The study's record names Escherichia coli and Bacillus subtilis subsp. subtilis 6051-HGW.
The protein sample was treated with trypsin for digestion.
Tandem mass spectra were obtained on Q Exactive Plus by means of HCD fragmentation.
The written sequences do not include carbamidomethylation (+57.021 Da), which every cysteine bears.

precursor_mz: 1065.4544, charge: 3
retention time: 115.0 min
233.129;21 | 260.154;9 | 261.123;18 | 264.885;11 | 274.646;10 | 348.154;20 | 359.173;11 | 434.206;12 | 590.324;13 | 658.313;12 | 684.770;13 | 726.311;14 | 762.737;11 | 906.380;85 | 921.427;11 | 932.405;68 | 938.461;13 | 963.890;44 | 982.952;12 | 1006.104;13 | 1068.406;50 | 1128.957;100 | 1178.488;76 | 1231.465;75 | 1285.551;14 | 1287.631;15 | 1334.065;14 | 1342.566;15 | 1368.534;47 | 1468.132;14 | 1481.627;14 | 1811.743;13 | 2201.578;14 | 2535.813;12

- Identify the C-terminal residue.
  R (arginine).

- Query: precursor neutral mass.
  First m/z − 1.00728, then × 3: 3193.341 Da.

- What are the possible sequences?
  YPSYNTIVGSGEN(deam)GCILHYTENECEMR
Assignment confidence: almost certain, 99%

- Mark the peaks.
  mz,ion
233.129,a2
261.123,b2
348.154,b3
684.770,y10++
726.311,b6
906.380,y14++
921.427,b8-NH3
938.461,b8
963.890,y15++
1068.406,y8
1128.957,y19++
1178.488,y20++
1231.465,y9
1285.551,y22++
1334.065,y23-NH3++
1342.566,y23++
1368.534,y10
1481.627,y11
1811.743,y14

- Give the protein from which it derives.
  Xaa-Pro aminopeptidase (pepP, P15034, Escherichia coli), residues 227 to 253.

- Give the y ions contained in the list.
  y8, y9, y10, y11, y14, y15, y19, y20, y22 and y23.